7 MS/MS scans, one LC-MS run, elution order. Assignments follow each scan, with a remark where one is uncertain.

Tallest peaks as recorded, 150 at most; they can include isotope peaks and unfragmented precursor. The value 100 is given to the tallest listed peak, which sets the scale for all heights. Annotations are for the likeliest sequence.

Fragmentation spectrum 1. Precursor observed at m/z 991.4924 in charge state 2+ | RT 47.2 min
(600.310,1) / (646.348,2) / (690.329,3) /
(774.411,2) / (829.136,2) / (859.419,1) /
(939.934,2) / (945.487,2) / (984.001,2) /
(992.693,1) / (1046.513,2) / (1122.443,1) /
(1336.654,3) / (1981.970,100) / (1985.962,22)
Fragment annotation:
| m/z | ion |
|---|---|
| 646.348 | y6 |
| 774.411 | y7 |
| 945.487 | y9 |
| 690.329 | b6 |
| 1336.654 | b12 |
Peptide: TKETTEFTVNGQDALATR
Match probability: 60%
Other candidates: another sequence or form 40%

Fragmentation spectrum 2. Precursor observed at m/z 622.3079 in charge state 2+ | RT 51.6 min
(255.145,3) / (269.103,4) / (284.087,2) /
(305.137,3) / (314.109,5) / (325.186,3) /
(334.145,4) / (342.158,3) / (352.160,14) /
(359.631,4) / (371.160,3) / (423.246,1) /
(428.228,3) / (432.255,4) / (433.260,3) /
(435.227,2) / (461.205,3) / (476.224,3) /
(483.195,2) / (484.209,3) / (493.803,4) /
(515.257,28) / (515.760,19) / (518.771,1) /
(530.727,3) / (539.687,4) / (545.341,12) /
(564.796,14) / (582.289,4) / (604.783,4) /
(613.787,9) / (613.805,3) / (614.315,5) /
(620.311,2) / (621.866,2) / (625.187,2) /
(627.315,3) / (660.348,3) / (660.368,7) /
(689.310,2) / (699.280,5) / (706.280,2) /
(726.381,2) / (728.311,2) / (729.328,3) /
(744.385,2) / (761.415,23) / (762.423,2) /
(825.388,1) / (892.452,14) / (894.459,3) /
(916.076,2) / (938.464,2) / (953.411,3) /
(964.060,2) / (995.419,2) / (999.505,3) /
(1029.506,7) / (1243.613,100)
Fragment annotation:
| m/z | ion |
|---|---|
| 432.255 | y4 |
| 545.341 | y5 |
| 660.368 | y6 |
| 761.415 | y7 |
| 892.452 | y8 |
| 1029.506 | y9 |
| 515.257 | y9(2+) |
| 564.796 | y10(2+) |
| 352.160 | b3 |
| 483.195 | b4 |
| 699.280 | b6 |
| 744.385 | y7-17 |
| 334.145 | b3-18 |
| 613.787 | precursor-17(2+) |
| 1243.613 | precursor |
| 461.205 | MTDL internal |
| 515.760 | y9(2+) M+1 |
| 762.423 | y7 M+1 |
Peptide: DVHMTDLISGR
Match probability: 99%
Other candidates: nothing close
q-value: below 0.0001

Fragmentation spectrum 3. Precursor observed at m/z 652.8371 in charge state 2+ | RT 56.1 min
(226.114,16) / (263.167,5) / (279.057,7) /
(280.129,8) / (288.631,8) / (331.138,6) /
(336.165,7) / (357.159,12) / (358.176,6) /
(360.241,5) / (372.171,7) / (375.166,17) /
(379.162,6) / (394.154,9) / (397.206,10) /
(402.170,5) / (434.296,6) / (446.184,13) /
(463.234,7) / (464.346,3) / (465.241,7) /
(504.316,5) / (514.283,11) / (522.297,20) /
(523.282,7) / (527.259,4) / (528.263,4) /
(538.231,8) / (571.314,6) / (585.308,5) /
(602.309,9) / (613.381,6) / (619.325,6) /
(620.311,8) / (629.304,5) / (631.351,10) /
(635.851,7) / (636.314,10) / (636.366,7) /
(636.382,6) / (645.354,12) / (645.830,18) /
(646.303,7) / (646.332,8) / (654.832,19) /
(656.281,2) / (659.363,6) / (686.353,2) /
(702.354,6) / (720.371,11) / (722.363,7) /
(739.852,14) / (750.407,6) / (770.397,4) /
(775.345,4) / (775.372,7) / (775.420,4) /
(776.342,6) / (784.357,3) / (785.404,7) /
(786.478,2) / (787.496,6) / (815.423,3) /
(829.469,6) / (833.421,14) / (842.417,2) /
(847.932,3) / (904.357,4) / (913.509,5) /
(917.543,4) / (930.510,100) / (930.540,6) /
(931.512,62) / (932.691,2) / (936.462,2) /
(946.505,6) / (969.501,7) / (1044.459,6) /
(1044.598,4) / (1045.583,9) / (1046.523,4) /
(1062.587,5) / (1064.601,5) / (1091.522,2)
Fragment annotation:
| m/z | ion |
|---|---|
| 463.234 | y4 |
| 619.325 | y6 |
| 720.371 | y7 |
| 930.510 | y9 |
| 522.297 | y10(2+) |
| 375.166 | b3 |
| 585.308 | b5 |
| 686.353 | b6 |
| 702.354 | y7-18 |
| 357.159 | b3-18 |
| 931.512 | y9 M+1 |
Peptide: C[Carbamidomethyl]TLPLTGVGC[Carbamidomethyl]VK
Match probability: 90%
Other candidates: nothing close
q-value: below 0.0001

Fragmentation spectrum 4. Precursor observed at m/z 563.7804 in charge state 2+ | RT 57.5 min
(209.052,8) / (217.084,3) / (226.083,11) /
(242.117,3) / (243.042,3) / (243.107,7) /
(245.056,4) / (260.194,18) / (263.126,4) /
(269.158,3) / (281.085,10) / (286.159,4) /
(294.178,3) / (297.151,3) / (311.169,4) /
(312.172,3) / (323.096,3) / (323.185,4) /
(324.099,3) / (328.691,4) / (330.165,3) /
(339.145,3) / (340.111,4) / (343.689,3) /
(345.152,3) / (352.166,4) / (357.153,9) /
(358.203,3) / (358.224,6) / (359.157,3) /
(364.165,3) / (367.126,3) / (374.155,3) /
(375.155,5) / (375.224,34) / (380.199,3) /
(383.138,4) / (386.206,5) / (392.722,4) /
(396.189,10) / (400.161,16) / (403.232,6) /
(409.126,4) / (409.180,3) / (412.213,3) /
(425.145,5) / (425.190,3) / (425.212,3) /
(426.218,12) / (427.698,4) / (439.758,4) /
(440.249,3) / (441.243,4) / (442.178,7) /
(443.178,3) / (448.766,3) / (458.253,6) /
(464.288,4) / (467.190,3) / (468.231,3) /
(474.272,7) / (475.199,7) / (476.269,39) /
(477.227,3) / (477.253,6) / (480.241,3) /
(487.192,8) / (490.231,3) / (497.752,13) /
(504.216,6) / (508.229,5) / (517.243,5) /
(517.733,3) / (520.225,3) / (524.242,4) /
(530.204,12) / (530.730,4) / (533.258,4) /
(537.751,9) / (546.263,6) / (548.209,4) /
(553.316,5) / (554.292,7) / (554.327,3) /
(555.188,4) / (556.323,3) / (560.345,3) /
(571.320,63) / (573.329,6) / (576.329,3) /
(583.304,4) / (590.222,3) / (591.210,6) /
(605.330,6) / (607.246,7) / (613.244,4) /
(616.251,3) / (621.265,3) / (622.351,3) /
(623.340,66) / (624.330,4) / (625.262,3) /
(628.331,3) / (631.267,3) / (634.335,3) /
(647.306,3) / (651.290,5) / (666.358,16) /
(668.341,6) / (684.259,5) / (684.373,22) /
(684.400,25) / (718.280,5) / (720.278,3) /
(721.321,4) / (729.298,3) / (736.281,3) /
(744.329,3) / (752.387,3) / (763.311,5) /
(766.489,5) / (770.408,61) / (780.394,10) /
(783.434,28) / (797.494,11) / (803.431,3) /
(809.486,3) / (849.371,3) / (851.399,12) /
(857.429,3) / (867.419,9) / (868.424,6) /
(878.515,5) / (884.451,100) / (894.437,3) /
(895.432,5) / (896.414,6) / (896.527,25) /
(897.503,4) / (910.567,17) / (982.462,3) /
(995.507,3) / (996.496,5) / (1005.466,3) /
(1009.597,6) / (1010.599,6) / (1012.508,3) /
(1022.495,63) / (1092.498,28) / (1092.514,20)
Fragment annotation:
| m/z | ion |
|---|---|
| 260.194 | y2 |
| 375.224 | y3 |
| 476.269 | y4 |
| 623.340 | y5 |
| 770.408 | y6 |
| 884.451 | y7 |
| 1012.508 | y8 |
| 243.107 | b2 |
| 357.153 | b3 |
| 504.216 | b4 |
| 651.290 | b5 |
| 358.203 | y3-17 |
| 458.253 | y4-18 |
| 605.330 | y5-18 |
| 752.387 | y6-18 |
| 867.419 | y7-17 |
| 497.752 | y8-18(2+) |
| 226.083 | b2-17 |
| 339.145 | b3-18 |
| 487.192 | b4-17 |
| 330.165 | TDL internal |
| 396.189 | FFT internal |
| 868.424 | y7-17 M+1 |
Peptide: NQNFFTDLK
Match probability: 99%
Other candidates: nothing close
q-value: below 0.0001

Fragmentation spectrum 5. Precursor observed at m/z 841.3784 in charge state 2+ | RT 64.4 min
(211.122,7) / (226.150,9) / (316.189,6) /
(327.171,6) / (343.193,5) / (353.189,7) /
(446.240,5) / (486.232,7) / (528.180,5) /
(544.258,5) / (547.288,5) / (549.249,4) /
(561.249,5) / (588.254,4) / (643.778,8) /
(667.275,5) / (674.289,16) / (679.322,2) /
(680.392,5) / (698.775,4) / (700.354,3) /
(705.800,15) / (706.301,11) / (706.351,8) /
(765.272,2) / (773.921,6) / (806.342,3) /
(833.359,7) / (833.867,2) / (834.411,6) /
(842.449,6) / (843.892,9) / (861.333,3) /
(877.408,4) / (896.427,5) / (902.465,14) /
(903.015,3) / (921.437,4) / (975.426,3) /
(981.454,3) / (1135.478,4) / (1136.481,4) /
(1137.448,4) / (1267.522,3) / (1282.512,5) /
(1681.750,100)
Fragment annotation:
| m/z | ion |
|---|---|
| 486.232 | y4 |
| 674.289 | y6 |
| 975.426 | y9 |
| 1135.478 | y10 |
| 1282.512 | y11 |
| 705.800 | y12(2+) |
| 547.288 | b5 |
| 877.408 | b8 |
| 353.189 | y3-18 |
| 1681.750 | precursor |
| 706.301 | y12(2+) M+1 |
| 1136.481 | y10 M+1 |
Peptide: TGLQFC[Carbamidomethyl]GLMMGDHSK
Match probability: 90%
Other candidates: nothing close
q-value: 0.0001

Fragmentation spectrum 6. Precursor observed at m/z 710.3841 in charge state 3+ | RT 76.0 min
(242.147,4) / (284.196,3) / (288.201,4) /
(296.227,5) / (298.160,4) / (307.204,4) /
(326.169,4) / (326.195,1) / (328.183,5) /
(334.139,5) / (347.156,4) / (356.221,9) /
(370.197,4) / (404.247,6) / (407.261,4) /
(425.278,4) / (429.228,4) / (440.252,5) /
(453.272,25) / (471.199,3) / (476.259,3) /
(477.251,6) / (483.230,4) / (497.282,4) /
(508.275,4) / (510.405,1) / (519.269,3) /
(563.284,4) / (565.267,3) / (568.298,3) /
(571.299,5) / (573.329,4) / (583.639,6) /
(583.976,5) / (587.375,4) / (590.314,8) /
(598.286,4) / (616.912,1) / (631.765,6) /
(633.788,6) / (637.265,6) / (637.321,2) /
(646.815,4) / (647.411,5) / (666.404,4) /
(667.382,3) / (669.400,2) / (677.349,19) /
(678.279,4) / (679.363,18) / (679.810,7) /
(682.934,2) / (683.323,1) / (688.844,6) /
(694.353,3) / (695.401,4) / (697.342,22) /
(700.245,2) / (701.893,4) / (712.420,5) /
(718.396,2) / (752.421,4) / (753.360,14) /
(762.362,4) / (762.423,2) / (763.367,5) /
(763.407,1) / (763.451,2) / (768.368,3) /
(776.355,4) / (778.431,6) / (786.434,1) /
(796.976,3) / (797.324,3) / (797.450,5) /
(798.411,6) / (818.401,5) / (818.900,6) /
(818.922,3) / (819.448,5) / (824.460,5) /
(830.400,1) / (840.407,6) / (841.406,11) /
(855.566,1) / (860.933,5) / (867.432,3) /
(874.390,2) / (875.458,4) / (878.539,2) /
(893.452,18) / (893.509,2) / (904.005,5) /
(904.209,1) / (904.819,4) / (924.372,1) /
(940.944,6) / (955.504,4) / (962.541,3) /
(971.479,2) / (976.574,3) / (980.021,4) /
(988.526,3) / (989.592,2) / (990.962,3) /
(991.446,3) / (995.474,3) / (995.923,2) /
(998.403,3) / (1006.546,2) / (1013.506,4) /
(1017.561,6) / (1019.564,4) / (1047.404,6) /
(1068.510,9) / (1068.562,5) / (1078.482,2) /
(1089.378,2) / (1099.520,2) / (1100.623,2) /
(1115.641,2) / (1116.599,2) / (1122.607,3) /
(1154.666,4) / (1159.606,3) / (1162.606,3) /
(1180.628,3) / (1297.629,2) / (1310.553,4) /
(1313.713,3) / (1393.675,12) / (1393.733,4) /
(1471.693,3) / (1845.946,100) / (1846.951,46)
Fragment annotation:
| m/z | ion |
|---|---|
| 404.247 | y3 |
| 519.269 | y4 |
| 590.314 | y5 |
| 677.349 | y6 |
| 840.407 | y7 |
| 477.251 | y8(2+) |
| 1068.510 | y9 |
| 1393.675 | y12 |
| 697.342 | y12(2+) |
| 818.401 | y14(2+) |
| 1845.946 | y16 |
| 980.021 | y17(2+) |
| 284.196 | b3 |
| 962.541 | b9 |
| 688.844 | y12-17(2+) |
| 753.360 | y13-17(2+) |
| 326.169 | PEV internal |
| 328.183 | VDI internal |
| 453.272 | PIIE internal |
| 679.363 | PIIEPE internal |
| 818.900 | y14(2+) M+1 |
| 1846.951 | y16 M+1 |
Peptide: GLIPIIEPEVDIYSADKEK
Match probability: 99%
Other candidates: nothing close
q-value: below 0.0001

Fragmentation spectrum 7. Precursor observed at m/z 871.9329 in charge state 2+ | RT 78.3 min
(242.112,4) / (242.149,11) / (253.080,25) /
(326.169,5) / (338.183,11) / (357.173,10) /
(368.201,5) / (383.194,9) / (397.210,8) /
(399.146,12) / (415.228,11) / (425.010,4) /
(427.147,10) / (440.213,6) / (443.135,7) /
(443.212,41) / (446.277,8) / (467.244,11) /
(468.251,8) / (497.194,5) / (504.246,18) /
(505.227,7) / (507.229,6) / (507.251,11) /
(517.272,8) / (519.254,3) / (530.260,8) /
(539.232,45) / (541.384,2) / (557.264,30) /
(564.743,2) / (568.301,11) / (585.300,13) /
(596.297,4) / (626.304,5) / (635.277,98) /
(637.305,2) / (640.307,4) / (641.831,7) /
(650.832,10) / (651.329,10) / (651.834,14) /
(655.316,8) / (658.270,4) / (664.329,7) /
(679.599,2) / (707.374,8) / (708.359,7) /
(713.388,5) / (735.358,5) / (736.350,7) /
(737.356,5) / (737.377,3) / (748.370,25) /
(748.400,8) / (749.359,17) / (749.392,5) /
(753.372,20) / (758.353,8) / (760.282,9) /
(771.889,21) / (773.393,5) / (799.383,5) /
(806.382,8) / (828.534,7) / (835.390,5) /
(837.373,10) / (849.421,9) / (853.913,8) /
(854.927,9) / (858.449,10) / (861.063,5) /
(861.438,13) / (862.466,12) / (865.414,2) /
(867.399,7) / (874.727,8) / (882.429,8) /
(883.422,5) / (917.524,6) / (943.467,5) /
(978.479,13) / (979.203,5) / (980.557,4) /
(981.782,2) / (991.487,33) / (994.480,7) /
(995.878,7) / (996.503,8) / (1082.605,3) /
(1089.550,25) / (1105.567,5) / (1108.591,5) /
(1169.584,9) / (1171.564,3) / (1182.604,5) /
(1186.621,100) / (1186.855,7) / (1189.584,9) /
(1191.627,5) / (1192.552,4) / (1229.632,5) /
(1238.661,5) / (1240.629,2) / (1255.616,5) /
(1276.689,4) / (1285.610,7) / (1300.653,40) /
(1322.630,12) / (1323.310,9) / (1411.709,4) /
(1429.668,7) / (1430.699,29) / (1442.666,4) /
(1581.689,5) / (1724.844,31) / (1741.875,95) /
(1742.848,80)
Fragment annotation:
| m/z | ion |
|---|---|
| 504.246 | y5 |
| 635.277 | y6 |
| 748.370 | y7 |
| 861.438 | y8 |
| 1089.550 | y10 |
| 1186.621 | y11 |
| 1300.653 | y12 |
| 650.832 | y12(2+) |
| 771.889 | y14(2+) |
| 443.212 | b4 |
| 557.264 | b5 |
| 753.372 | b7 |
| 882.429 | b8 |
| 1108.591 | b10 |
| 1169.584 | y11-17 |
| 585.300 | y11-17(2+) |
| 641.831 | y12-18(2+) |
| 1411.709 | y13-18 |
| 735.358 | b7-18 |
| 736.350 | b7-17 |
| 978.479 | b9-17 |
| 326.169 | PVE internal |
| 440.213 | ENPV internal |
| 651.329 | y12(2+) M+1 |
| 651.834 | y12(2+) M+2 |
| 737.356 | b7-17 M+1 |
Peptide: EALENPVELLMNGDAK
Match probability: 99%
Other candidates: nothing close
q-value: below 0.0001

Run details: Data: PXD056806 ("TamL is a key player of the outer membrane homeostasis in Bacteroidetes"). Sampled organism(s): Flavobacterium johnsoniae. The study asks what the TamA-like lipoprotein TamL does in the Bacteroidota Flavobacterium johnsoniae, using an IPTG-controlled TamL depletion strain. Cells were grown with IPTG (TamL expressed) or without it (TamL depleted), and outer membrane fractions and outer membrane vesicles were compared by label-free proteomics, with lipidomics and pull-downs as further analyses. Conditions of this sample: medium: CYE medium. The enzyme used for digestion was trypsin. Mass spectrometer: timsTOF Pro.